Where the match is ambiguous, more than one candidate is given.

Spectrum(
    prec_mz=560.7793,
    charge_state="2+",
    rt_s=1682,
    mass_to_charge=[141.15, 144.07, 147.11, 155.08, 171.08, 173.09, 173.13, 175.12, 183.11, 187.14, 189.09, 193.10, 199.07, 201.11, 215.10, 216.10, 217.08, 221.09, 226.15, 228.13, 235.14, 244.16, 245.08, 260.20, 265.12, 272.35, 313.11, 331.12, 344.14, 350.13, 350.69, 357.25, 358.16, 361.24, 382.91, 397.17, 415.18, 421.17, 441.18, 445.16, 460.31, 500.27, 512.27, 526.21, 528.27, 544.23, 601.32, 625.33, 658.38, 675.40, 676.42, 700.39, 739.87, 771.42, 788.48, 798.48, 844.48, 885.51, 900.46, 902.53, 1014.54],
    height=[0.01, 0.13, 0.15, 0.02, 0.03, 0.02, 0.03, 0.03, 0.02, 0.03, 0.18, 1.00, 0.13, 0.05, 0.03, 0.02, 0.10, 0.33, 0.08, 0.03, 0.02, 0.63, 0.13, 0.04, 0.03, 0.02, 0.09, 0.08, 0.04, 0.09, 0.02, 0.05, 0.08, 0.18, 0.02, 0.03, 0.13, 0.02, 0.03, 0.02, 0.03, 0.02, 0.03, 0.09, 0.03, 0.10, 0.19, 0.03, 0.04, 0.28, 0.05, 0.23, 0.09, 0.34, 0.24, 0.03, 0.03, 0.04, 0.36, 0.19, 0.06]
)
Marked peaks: y1 +K at 147.11; y2 +P at 244.16; y3 +I at 357.25; y5 +DE at 601.32; y6 +V at 700.39; y6 2+ at 350.69; y7 +A at 771.42; y8 +E at 900.46; b2 +GY at 221.09; b3 +E at 350.13; b4 +A at 421.17; y2-H2O at 226.15; a2 at 193.10; int. VD at 215.10; int. DE-CO at 217.08; int. DE at 245.08; int. VDE at 344.14; int. DEI at 358.16; int. EAVD at 415.18
Candidates, best first:
  GYEAVDEIPK | 99%
Modified residues: none
Theoretical neutral mass: 1119.5448 Da
Precursor error: -0.7 ppm
Explained intensity: 60%
Bonds covered: 7 of 9
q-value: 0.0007

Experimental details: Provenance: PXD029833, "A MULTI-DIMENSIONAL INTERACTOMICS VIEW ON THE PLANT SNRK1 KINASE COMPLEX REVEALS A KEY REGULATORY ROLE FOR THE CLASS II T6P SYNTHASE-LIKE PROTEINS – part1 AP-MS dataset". The sample comes from Arabidopsis thaliana. Proteins were cut into peptides with trypsin.